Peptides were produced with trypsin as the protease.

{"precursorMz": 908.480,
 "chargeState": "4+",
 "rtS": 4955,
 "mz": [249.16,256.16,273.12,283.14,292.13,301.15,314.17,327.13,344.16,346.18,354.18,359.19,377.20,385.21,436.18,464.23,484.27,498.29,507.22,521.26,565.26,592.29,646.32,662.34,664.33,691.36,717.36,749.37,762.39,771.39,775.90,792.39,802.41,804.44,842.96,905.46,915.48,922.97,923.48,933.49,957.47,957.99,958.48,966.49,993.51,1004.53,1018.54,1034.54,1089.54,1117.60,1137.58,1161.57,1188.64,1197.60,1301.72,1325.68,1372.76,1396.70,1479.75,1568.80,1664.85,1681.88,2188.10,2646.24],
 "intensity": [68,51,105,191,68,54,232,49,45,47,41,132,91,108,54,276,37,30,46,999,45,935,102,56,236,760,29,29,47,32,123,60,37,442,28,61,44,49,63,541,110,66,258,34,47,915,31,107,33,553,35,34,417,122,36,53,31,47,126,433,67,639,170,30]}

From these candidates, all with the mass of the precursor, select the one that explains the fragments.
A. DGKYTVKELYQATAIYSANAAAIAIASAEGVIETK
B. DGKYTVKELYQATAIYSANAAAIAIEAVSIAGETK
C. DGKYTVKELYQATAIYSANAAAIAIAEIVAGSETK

It's C: DGKYTVKELYQATAIYSANAAAIAIAEIVAGSETK. Number of matched b and y ions: 20 for A, 20 for B and 25 for C.

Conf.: 0.99
Peak annotations:
y3	377.20
y4	464.23
y5	521.26
y6	592.29
y7	691.36
y8	804.44
y9	933.49
y10	1004.53
y11	1117.60
y12	1188.64
y13	1301.72
y14	1372.76
b3	301.15
b5	565.26
b5(2+)	283.14
b6	664.33
b9	1034.54
b10	1197.60
b11	1325.68
b12	1396.70
b14	1568.80
b15	1681.88
b16(2+)	922.97
b17(2+)	966.49
b20	2188.10
y3-H2O	359.19
y9-H2O	915.48
b6-H2O	646.32
b13-H2O	1479.75
b14-H2O(2+)	775.90
b15-NH3	1664.85
b17-H2O(2+)	957.47
b17-NH3(2+)	957.99
b18-NH3(2+)	993.51
int. AAI	256.16
int. SAN	273.12
int. YQ	292.13
int. IAE	314.17
int. SANA	344.16
int. AIAE	385.21
int. YSAN	436.18